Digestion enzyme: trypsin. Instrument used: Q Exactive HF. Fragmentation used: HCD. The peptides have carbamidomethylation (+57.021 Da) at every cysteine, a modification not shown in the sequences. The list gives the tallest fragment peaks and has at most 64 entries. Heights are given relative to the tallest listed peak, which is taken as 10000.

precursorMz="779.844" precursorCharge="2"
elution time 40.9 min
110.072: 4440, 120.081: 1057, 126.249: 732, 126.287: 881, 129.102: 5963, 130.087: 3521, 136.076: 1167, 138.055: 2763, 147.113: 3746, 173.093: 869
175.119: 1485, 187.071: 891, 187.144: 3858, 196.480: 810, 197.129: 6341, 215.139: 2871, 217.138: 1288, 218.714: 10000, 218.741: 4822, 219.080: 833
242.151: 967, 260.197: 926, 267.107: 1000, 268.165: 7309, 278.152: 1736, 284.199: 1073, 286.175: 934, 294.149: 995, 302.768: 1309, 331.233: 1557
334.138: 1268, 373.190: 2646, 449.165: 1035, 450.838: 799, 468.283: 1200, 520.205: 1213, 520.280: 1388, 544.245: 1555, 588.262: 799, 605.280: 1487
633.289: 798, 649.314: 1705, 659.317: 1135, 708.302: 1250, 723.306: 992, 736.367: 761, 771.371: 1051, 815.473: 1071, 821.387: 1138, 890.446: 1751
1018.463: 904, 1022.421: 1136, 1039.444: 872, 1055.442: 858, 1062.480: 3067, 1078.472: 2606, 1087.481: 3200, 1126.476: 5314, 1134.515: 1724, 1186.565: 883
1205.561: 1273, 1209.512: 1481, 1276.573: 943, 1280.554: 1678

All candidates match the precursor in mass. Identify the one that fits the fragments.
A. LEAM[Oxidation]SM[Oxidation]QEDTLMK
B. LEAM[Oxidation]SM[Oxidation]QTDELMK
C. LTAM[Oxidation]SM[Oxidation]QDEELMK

Result: C, LTAM[Oxidation]SM[Oxidation]QDEELMK. The counts of b and y ions that match are 4 for A, 5 for B and 9 for C.

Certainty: 0.99
Peak annotations: y(1)-H2O 129.102; y(1)-NH3 130.087; y(1) 147.113; a(2) 187.144; b(2)-H2O 197.129; b(2) 215.139; b(3)-H2O 268.165; y(2) 278.152; b(3) 286.175; y(4) 520.280; y(5) 649.314; y(12)++ 723.306; y(8)-NH3 1022.421; y(8) 1039.444; y(9)-CH4SO 1062.480; y(9) 1126.476; y(10)-CH4SO 1209.512; y(11)-CH4SO 1280.554